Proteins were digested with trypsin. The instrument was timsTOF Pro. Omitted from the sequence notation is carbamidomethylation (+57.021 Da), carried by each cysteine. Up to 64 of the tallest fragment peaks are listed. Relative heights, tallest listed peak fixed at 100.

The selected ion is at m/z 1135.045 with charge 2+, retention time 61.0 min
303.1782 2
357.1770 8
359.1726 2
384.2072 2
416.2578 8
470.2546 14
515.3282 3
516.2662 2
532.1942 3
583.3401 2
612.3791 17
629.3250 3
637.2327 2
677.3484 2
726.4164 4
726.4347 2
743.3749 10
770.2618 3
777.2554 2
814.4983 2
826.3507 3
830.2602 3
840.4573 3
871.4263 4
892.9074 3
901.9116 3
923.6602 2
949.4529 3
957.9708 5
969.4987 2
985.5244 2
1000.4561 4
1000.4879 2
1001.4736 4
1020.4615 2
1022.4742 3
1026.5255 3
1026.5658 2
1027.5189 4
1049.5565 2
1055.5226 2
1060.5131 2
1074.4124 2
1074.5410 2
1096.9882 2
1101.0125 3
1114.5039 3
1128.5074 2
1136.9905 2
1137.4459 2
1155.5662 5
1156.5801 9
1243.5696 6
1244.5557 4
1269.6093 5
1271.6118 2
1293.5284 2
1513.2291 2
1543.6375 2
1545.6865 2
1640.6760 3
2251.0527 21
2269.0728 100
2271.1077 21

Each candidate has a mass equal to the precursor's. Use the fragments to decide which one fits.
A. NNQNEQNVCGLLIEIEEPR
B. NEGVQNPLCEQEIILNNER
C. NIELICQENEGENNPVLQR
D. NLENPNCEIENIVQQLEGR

NIELICQENEGENNPVLQR, choice C.

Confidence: 0.99
Peak assignments:
- 303.1782: y2
- 357.1770: b3
- 416.2578: y3
- 470.2546: b4
- 515.3282: y4
- 583.3401: b5
- 612.3791: y5
- 726.4347: y6
- 743.3749: b6
- 840.4573: y7
- 871.4263: b7
- 969.4987: y8
- 1000.4879: b8
- 1026.5255: y9
- 1114.5039: b9
- 1155.5662: y10
- 1243.5696: b10
- 1269.6093: y11
- 1543.6375: b13
- 1640.6760: b14-NH3
- 2269.0728: p